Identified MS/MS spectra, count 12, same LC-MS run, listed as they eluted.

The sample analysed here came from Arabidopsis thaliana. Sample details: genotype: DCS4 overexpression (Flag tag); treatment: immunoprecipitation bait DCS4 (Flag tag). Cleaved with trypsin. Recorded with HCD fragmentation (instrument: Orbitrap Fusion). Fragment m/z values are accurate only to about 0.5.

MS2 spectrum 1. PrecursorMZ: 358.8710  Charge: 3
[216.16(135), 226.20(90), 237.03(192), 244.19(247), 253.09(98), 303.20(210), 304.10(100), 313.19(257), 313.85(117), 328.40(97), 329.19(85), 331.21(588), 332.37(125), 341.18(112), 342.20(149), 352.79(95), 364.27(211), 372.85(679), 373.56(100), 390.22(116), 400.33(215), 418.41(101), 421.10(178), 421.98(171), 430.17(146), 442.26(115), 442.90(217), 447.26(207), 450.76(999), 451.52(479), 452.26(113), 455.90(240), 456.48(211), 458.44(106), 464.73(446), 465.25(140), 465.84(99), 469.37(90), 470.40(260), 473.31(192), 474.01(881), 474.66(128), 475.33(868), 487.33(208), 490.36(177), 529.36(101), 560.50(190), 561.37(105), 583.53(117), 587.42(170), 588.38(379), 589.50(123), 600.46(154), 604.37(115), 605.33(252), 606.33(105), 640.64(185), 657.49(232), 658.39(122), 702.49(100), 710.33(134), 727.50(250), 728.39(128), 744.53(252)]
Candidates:
#1 RSSSGLRPSK, probability 99%
Peak labels: 475.33 [b5+] | 372.85 [y7++ or b7++] | 331.21 [y3+ or b3+] | 464.73 [b9++] | 588.38 [b6+] | 313.19 [b3-H2O+ or y3-H2O+] | 744.53 [y7+ or b7+] | 244.19 [b2+] | 657.49 [y6+] | 303.20 [a3+] | 487.33 [y4+] | 600.46 [y5+] | 216.16 [a2+ or y2-H2O+] | 589.50 [b6+ 13C] | 658.39 [y6+ 13C] | 226.20 [b2-H2O+] | 469.37 [y4-H2O+]

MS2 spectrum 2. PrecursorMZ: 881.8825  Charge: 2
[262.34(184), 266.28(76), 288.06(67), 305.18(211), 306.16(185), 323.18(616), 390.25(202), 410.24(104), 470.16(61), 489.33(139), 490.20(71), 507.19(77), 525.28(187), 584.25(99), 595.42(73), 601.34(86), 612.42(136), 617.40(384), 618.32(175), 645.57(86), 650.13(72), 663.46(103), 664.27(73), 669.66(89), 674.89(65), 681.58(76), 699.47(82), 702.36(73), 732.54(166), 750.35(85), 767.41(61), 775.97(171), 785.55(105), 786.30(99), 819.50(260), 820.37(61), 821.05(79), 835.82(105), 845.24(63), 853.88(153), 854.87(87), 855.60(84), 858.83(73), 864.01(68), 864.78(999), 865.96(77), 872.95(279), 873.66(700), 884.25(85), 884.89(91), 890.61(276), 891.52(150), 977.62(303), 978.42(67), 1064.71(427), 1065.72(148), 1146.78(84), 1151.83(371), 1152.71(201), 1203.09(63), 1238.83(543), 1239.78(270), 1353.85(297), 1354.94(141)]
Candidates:
#1 GHQSDSSSSASDQVQSR, probability 99%
Peak labels: 323.18 [b3+] | 1238.83 [y12+] | 1064.71 [y10+] | 617.40 [y5+] | 1151.83 [y11+] | 977.62 [y9+] | 1353.85 [y13+] | 872.95 [precursor-H2O++] | 890.61 [y8+] | 1239.78 [y12+ 13C] | 819.50 [y7+] | 305.18 [b3-H2O+] | 390.25 [y3+] | 1152.71 [y11+ 13C] | 525.28 [b5+] | 262.34 [y2+] | 618.32 [y5+ 13C] | 732.54 [y6+] | 891.52 [y8+ 13C] | 1065.72 [y10+ 13C] | 1354.94 [y13+ 13C] | 489.33 [y4+] | 612.42 [b6+] | 410.24 [b4+] | 1146.78 [b12+] | 855.60 [b9-H2O+] | 699.47 [b7+] | 681.58 [b7-H2O+] | 595.42 [b6-NH3+] | 978.42 [y9+ 13C] | 820.37 [y7+ 13C]

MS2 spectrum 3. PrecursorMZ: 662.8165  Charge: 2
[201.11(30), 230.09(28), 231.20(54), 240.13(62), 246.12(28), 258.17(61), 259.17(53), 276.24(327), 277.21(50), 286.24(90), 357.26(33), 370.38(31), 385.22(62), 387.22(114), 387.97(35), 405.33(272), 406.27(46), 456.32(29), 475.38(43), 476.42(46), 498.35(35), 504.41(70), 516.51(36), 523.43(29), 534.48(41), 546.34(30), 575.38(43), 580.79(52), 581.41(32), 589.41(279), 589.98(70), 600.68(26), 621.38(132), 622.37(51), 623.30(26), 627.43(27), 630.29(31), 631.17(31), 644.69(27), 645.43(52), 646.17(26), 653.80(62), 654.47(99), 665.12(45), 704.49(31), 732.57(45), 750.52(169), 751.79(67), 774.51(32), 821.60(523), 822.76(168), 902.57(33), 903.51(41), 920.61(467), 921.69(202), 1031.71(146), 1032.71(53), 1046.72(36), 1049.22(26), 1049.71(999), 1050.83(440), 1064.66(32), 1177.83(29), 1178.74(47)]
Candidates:
#1 FKEVAESEEEK, probability 99%
Peak labels: 1049.71 [y9+ or b9+] | 821.60 [y7+] | 920.61 [y8+] | 276.24 [y2+ or b2+] | 589.41 [y10++] | 405.33 [y3+ or b3+] | 921.69 [y8+ 13C] | 750.52 [y6+] | 822.76 [y7+ 13C] | 1031.71 [b9-H2O+ or y9-H2O+] | 621.38 [y5+] | 387.22 [b3-H2O+ or y3-H2O+] | 504.41 [b4+] | 622.37 [y5+ 13C] | 1178.74 [b10+] | 476.42 [a4+] | 732.57 [y6-H2O+] | 575.38 [b5+] | 534.48 [y4+] | 774.51 [b7-NH3+] | 704.49 [b6+] | 1177.83 [y10+]

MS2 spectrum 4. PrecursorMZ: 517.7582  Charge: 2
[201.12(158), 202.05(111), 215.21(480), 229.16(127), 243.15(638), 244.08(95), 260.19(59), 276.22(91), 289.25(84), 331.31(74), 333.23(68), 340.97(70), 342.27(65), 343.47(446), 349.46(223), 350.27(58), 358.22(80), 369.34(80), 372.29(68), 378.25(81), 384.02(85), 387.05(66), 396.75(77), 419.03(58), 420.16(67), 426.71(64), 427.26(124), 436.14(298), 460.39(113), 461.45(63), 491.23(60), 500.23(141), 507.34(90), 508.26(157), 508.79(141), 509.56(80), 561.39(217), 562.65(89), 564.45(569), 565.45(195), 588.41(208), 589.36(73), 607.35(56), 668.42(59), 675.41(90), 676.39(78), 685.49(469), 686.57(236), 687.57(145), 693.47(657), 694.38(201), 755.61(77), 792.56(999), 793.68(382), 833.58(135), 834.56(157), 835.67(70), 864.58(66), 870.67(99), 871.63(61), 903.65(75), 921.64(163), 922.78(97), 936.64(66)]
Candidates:
#1 LEVEGSSGTR, probability 99%
Peak labels: 792.56 [y8+] | 693.47 [y7+] | 243.15 [b2+] | 564.45 [y6+] | 215.21 [a2+] | 793.68 [y8+ 13C] | 694.38 [y7+ 13C] | 565.45 [y6+ 13C] | 921.64 [y9+] | 508.79 [precursor-H2O++] | 922.78 [y9+ 13C] | 276.22 [y2+] | 675.41 [y7-H2O+] | 507.34 [y5+] | 396.75 [y8++] | 903.65 [y9-H2O+] | 333.23 [y3+] | 342.27 [b3+]

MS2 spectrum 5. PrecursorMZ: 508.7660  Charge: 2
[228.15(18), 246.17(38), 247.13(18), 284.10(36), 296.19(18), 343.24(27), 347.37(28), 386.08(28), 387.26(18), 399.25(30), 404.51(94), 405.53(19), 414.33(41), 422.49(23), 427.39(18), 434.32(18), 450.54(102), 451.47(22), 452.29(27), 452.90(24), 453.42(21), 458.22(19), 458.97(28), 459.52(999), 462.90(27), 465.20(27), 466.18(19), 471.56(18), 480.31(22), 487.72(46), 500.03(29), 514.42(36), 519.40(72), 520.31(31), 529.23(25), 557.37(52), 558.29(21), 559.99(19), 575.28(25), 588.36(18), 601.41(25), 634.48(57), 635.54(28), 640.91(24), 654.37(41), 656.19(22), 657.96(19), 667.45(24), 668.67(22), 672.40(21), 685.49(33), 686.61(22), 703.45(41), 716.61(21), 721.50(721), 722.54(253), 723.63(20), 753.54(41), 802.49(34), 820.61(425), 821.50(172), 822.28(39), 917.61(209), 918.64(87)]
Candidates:
#1 VPVSDDGTVK, probability 99%
Peak labels: 459.52 [y9++] | 721.50 [y7+] | 820.61 [y8+] | 722.54 [y7+ 13C] | 917.61 [y9+] | 821.50 [y8+ 13C] | 450.54 [y9-H2O++] | 404.51 [y4+] | 918.64 [y9+ 13C] | 519.40 [y5+] | 634.48 [y6+] | 753.54 [b8-H2O+] | 703.45 [y7-H2O+] | 802.49 [y8-H2O+] | 520.31 [y5+ 13C] | 347.37 [y3+] | 635.54 [y6+ 13C] | 480.31 [b5-H2O+] | 405.53 [y4+ 13C]

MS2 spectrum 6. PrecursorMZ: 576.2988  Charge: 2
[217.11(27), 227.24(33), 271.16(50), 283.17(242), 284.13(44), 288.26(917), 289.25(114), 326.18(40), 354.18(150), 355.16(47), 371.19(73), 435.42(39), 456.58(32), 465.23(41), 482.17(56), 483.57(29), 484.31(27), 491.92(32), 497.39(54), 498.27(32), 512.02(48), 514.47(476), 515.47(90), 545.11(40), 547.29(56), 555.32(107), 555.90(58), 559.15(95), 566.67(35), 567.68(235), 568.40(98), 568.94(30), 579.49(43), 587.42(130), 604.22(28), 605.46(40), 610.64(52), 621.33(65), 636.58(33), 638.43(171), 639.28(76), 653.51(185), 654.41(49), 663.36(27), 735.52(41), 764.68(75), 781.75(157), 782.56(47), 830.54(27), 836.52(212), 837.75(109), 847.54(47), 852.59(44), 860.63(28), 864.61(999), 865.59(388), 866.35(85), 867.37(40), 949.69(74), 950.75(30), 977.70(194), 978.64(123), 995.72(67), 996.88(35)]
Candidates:
#1 [-17.0265]-QGNAQRPEIR, probability 99%
Peak labels: 864.61 [b8+] | 288.26 [y2+] | 514.47 [y4+] | 865.59 [b8+ 13C] | 283.17 [b3+] | 567.68 [precursor-H2O++] | 836.52 [a8+] | 977.70 [b9+] | 653.51 [y5-NH3+] | 638.43 [b6+] | 354.18 [b4+] | 978.64 [b9+ 13C] | 515.47 [y4+ 13C] | 639.28 [b6+ 13C] | 621.33 [b6-NH3+] | 482.17 [b5+] | 497.39 [y4-NH3+] | 654.41 [y5-NH3+ 13C] | 355.16 [b4+ 13C] | 847.54 [b8-NH3+] | 852.59 [y7-NH3+] | 465.23 [b5-NH3+] | 735.52 [b7+] | 326.18 [a4+]

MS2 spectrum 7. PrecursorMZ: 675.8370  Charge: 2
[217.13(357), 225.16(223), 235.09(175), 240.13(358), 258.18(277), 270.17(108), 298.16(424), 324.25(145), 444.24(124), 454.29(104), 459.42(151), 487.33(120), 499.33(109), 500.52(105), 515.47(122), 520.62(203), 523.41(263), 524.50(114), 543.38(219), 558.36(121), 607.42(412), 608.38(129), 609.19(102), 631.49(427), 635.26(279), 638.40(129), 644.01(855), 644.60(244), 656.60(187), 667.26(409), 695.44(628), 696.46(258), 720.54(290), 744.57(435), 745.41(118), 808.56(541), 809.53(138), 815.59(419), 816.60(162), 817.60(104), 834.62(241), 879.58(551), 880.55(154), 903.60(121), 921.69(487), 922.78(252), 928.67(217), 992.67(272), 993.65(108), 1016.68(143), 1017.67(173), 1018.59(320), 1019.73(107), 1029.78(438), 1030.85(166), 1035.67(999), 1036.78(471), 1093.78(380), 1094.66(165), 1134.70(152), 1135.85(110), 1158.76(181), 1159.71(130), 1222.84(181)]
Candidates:
#1 KETLALGDSNM[+15.9949]R, probability 99%
Peak labels: 695.44 [y6+] | 879.58 [y8+] | 808.56 [y7+] | 1029.78 [b10+] | 667.26 [precursor-H2O++] | 1093.78 [y10+] | 258.18 [b2+] | 992.67 [y9+] | 523.41 [y4+] | 696.46 [y6+ 13C] | 543.38 [b5+] | 656.60 [b6+] | 1222.84 [y11+] | 1158.76 [b11-H2O+] | 1030.85 [b10+ 13C] | 1094.66 [y10+ 13C] | 880.55 [y8+ 13C] | 809.53 [y7+ 13C] | 638.40 [y5+] | 515.47 [a5+] | 524.50 [y4+ 13C] | 993.65 [y9+ 13C]

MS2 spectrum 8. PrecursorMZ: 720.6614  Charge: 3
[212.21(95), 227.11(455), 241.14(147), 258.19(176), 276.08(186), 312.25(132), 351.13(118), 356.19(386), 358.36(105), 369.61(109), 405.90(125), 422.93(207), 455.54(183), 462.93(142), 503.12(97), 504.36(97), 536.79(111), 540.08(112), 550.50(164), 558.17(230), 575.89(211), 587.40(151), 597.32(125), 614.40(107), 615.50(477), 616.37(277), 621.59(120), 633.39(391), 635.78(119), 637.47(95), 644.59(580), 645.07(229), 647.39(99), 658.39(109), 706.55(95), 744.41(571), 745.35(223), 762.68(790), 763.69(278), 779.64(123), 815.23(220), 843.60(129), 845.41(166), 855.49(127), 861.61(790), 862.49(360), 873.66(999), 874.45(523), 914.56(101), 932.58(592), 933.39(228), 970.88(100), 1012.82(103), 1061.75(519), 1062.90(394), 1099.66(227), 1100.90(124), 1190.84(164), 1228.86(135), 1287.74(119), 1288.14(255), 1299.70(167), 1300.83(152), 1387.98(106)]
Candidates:
#1 KEEEVEEPEEAVEEEVEK, probability 99%
Peak labels: 873.66 [b7+] | 762.68 [y6+] | 861.61 [y7+] | 932.58 [y8+] | 644.59 [y11++] | 744.41 [b6+] | 1061.75 [y9+] | 615.50 [b5+] | 1062.90 [y9+ 13C] | 633.39 [y5+] | 862.49 [y7+ 13C] | 763.69 [y6+ 13C] | 933.39 [y8+ 13C] | 1099.66 [b9+] | 745.35 [b6+ 13C] | 258.19 [b2+ or y2-H2O+] | 1299.70 [b11+] | 550.50 [b9++] | 1190.84 [y10+] | 1300.83 [b11+ 13C] | 1228.86 [b10+] | 843.60 [y7-H2O+] | 855.49 [b7-H2O+] | 1287.74 [y11+] | 358.36 [y3-NH3+] | 914.56 [y8-H2O+]

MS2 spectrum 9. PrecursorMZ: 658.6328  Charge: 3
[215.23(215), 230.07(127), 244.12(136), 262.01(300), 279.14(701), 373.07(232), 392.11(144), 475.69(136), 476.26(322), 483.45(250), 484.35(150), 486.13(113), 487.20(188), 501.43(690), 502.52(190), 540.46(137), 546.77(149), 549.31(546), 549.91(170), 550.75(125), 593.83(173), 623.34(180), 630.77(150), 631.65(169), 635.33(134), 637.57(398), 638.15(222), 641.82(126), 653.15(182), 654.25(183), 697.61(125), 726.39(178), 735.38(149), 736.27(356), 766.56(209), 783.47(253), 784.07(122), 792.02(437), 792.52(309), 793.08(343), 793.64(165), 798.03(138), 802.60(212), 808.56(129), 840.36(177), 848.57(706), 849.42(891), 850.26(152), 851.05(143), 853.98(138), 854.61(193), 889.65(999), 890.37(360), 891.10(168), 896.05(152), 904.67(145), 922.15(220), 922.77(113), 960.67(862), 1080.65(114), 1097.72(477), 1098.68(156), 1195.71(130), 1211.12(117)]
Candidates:
#1 MM[+15.9949]INEELHASWDQPTR, probability 85%
#2 M[+15.9949]MINEELHASWDQPTR, probability 15%
The peaks do not settle the modification site.
Peak labels, taking the likeliest candidate: 889.65 [y7+] | 960.67 [y8+] | 848.57 [y14++] | 279.14 [b2+] | 501.43 [y4+] | 549.31 [y9++] | 1097.72 [y9+] | 792.02 [y13++] | 483.45 [y4-H2O+] | 922.15 [y15++] | 802.60 [y6+] | 502.52 [y4+ 13C] | 1098.68 [y9+ 13C] | 540.46 [y9-H2O++] | 635.33 [b5+] | 1080.65 [y9-NH3+]

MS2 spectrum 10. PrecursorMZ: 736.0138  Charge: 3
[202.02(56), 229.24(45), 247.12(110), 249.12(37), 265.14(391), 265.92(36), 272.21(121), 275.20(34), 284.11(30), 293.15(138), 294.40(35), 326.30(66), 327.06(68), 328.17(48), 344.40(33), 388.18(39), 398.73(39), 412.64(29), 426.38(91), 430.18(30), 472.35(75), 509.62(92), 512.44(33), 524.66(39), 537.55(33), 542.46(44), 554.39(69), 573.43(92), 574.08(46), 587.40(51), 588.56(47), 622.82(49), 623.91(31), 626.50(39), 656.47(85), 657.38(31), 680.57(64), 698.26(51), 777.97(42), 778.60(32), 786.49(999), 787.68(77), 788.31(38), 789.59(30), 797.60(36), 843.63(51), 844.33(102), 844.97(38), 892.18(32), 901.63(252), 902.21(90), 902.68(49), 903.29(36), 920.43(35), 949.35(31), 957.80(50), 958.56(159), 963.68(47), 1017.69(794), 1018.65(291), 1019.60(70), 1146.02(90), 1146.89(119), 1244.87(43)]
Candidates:
#1 EYIDDPNDVKPEGFDSIPR, probability 99%
Peak labels: 1017.69 [y9+] | 265.14 [a2+] | 1018.65 [y9+ 13C] | 293.15 [b2+] | 272.21 [y2+] | 573.43 [y10++] | 509.62 [y9++] | 472.35 [y4+] | 680.57 [y12++] | 843.63 [y15++] | 587.40 [y5+] | 622.82 [y11++] | 920.43 [y8+] | 275.20 [b2-H2O+]

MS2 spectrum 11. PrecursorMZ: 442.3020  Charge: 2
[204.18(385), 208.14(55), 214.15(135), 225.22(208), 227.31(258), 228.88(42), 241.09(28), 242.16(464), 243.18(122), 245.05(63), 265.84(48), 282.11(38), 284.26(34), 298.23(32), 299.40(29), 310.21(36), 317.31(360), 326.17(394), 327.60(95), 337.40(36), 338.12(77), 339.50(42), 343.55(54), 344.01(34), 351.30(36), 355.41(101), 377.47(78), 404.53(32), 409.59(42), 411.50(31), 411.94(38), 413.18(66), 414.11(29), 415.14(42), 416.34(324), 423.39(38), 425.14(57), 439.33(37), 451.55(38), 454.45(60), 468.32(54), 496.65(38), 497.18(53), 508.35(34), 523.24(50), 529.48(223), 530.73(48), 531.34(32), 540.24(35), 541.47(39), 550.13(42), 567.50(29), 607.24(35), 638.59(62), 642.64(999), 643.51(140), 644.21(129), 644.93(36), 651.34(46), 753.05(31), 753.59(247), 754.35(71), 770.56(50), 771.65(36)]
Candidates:
#1 LQLIVLGK, probability 99%
Peak labels: 642.64 [y6+] | 242.16 [b2+] | 204.18 [y2+] | 317.31 [y3+] | 416.34 [y4+] | 753.59 [y7-NH3+] | 529.48 [y5+] | 225.22 [b2-NH3+] | 643.51 [y6+ 13C] | 214.15 [a2+] | 355.41 [b3+] | 468.32 [b4+] | 770.56 [y7+] | 567.50 [b5+]

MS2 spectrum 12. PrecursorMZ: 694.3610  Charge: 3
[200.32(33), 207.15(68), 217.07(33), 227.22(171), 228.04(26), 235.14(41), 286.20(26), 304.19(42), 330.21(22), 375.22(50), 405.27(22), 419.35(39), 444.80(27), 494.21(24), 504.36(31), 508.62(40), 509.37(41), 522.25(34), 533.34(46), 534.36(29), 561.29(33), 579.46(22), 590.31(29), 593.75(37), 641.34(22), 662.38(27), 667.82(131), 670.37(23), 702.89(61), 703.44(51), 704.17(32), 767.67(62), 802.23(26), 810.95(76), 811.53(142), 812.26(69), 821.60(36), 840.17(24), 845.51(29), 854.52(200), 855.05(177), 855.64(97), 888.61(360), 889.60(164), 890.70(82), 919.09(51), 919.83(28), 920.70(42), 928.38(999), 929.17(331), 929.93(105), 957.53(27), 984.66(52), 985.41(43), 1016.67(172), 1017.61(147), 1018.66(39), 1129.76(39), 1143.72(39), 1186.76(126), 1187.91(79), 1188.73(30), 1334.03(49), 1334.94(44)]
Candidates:
#1 LIFSSEAFGIKPEENPFR, probability 99%
Peak labels: 928.38 [y16++] | 888.61 [y7+] | 854.52 [y15++] | 1016.67 [y8+] | 227.22 [b2+] | 889.60 [y7+ 13C] | 667.82 [y11++] | 1186.76 [y10+] | 1187.91 [y10+ 13C] | 810.95 [y14++] | 767.67 [y13++] | 702.89 [y12++] | 984.66 [y17++] | 419.35 [y3+] | 1129.76 [y9+] | 662.38 [y5+]